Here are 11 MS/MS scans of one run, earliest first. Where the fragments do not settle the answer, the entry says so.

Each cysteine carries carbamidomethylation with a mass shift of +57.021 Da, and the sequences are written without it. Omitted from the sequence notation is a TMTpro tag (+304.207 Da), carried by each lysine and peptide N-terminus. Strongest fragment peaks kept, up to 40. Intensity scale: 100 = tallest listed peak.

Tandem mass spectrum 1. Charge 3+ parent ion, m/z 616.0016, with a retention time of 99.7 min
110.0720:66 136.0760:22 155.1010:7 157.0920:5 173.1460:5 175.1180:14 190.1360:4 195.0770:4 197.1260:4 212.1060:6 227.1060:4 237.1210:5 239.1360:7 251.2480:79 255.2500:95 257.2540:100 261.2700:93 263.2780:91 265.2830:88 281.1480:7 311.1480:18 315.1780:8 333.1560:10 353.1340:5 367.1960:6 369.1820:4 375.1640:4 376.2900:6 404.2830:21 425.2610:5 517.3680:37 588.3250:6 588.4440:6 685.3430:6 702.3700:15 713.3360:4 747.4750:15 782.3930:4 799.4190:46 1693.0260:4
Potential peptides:
#1 VLVMANDPNYLHR [firm]
Peak identities: {"110.07": "imm. H", "136.08": "imm. Y", "175.12": "y1", "375.16": "int PNY", "376.29": "a1", "404.28": "b1", "425.26": "y3", "517.37": "b2", "588.33": "y4", "588.44": "a3", "685.34": "y5-NH3", "702.37": "y5", "747.48": "b4", "782.39": "y6-NH3", "799.42": "y6"}

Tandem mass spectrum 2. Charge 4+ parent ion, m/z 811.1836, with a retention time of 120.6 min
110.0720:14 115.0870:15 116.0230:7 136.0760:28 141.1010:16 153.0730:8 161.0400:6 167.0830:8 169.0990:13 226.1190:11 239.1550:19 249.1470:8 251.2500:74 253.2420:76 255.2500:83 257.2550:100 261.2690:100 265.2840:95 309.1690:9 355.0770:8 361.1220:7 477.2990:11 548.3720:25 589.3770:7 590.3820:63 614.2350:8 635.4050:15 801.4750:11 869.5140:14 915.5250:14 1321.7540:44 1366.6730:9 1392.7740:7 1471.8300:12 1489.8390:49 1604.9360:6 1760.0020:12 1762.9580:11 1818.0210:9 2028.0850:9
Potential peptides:
#1 TALPNGGCQYLCLPAPQINPHSPK [firm]
Peak identities: {"110.07": "imm. H", "136.08": "imm. Y", "477.30": "b2", "548.37": "y2", "590.38": "b3", "614.24": "int PNGGCQ", "635.41": "y3", "801.48": "b5", "869.51": "y5", "915.53": "b7", "1321.75": "y9", "1366.67": "b10", "1471.83": "y11-H2O", "1489.84": "y11", "1762.96": "y13"}

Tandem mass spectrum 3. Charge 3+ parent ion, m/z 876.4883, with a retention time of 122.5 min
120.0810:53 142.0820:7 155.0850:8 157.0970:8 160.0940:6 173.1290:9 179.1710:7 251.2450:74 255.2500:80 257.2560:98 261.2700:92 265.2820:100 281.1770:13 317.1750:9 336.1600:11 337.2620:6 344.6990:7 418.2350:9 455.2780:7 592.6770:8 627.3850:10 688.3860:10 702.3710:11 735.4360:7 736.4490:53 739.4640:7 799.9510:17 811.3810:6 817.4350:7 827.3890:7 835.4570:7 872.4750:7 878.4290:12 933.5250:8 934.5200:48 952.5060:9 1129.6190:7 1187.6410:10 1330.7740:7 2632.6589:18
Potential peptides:
#1 GGTPAFVPSSLSSQASLPTSK [tentative]
Peak identities: {"120.08": "imm. F", "688.39": "b5", "736.45": "y4", "835.46": "b6", "934.52": "b7", "1187.64": "b10-H2O"}

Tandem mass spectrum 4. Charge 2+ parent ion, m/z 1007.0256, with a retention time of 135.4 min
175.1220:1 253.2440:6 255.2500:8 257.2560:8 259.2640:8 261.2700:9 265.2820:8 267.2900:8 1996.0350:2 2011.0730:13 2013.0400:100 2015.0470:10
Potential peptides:
#1 CLAQSTCLSELLTGR [tentative]
Peak identities: {"175.12": "y1", "2013.04": "prec"}

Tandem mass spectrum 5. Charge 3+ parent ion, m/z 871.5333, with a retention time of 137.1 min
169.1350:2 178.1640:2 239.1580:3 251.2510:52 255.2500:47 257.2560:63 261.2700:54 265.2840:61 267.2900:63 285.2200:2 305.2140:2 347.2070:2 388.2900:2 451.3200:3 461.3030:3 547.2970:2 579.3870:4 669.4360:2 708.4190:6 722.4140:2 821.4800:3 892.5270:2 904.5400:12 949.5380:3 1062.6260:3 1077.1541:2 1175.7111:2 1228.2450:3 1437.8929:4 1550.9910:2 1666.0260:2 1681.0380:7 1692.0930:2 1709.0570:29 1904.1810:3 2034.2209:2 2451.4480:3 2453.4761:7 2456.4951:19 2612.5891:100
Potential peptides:
#1 GVFGGVAGIITKPVEGAK [good]
Peak identities: {"305.21": "tag ion", "451.32": "y1", "461.30": "b2", "708.42": "y4", "722.41": "b5", "821.48": "b6", "892.53": "b7", "904.54": "y6", "949.54": "b8", "1062.63": "b9", "1175.71": "b10", "1437.89": "y8", "1550.99": "y9", "1709.06": "b12", "2034.22": "b15", "2612.59": "prec"}

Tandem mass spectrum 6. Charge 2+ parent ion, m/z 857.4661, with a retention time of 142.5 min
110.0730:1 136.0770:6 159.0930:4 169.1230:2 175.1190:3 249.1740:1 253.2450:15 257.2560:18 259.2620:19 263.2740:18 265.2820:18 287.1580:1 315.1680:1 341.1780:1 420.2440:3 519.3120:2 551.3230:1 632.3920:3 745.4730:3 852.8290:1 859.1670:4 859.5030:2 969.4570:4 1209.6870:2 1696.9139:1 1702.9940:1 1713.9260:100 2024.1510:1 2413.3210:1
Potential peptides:
#1 DVLLPWYNAYR [good]
Peak identities: {"136.08": "imm. Y", "159.09": "imm. W", "175.12": "y1", "420.24": "b1", "519.31": "b2", "632.39": "b3", "745.47": "b4", "969.46": "y7", "1713.93": "prec"}

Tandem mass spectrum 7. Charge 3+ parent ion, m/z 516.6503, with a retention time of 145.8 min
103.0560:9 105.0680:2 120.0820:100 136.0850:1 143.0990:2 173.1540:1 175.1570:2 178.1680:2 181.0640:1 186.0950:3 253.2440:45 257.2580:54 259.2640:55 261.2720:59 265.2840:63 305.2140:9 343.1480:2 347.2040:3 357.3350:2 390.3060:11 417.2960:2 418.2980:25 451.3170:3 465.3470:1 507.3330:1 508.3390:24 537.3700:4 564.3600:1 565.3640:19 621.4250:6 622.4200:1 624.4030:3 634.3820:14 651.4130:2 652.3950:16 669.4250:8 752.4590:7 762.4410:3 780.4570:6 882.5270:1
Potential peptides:
#1 LFSQFLGK [firm]
Peak identities: {"120.08": "imm. F", "305.21": "tag ion", "390.31": "a1", "418.30": "b1", "451.32": "y1", "508.34": "y2", "537.37": "a2", "565.36": "b2", "621.43": "y3", "624.40": "a3", "634.38": "b3-H2O", "652.40": "b3", "752.46": "a4", "762.44": "b4-H2O", "780.46": "b4"}

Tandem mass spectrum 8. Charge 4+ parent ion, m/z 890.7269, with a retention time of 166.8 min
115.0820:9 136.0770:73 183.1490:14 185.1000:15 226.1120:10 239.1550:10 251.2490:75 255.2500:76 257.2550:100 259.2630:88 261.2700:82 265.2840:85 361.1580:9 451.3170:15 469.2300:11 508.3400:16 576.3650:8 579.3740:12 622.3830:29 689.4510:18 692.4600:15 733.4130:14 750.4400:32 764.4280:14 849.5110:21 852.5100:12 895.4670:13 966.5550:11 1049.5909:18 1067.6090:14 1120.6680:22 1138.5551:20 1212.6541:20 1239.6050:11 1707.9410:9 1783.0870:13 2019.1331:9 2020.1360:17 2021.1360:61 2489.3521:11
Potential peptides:
#1 GMLTGMNETSATVIAAPQNFTPSMILQK [good]
Peak identities: {"451.32": "y1", "579.37": "y2", "692.46": "y3", "733.41": "y10-NH3^2", "764.43": "b5", "895.47": "b6", "1120.67": "y7", "1138.56": "b8", "1239.61": "b9", "1707.94": "y12"}

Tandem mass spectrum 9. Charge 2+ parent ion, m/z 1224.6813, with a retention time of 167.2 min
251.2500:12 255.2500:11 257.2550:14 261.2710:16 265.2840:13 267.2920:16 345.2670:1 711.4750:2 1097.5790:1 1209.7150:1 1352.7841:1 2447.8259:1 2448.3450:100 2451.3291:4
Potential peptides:
#1 FTNMLGQPGSTALDLFK [tentative]
Peak identities: {"711.48": "y3", "1352.78": "y10", "2448.35": "prec"}

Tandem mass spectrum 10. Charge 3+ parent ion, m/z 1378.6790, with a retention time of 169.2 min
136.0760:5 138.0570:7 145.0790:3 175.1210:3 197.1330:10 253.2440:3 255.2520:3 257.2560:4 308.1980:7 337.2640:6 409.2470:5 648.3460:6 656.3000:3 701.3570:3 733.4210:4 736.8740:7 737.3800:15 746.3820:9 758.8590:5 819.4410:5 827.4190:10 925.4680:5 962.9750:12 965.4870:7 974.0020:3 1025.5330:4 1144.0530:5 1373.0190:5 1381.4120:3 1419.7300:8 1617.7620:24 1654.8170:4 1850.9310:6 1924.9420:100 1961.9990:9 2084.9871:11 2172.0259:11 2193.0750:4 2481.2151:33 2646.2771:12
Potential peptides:
#1 SNGLGPVMSGNTAYPVISCPPITPDWGAQDVWSSLR [good]
Peak identities: {"136.08": "imm. Y", "175.12": "y1", "308.20": "int PPI", "409.25": "int PPIT", "648.35": "y5", "733.42": "b5", "758.86": "y13^2", "962.98": "y17^2", "1373.02": "prec-NH3^3", "1419.73": "b12", "1617.76": "y14", "1924.94": "y17", "2084.99": "y18", "2172.03": "y19", "2193.08": "b19-NH3", "2481.22": "y22"}

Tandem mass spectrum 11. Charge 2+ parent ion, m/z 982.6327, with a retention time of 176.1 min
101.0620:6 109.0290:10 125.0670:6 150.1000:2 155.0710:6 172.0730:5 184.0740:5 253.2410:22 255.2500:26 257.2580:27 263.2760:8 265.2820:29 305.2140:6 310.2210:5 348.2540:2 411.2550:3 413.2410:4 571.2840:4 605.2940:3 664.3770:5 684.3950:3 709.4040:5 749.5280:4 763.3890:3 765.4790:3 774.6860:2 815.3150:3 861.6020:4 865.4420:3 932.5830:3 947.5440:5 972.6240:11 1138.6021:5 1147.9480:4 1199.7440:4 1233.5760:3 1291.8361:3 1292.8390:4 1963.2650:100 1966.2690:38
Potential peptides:
#1 AALLETLSLLLAK [tentative]
Peak identities: {"305.21": "tag ion", "348.25": "a1", "861.60": "y5", "1291.84": "y9", "1292.84": "y9 13C"}

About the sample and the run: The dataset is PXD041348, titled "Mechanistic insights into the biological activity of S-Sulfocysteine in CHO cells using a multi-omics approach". The sample analysed here came from Cricetulus griseus. The sample was digested using trypsin. Data acquired on timsTOF Pro.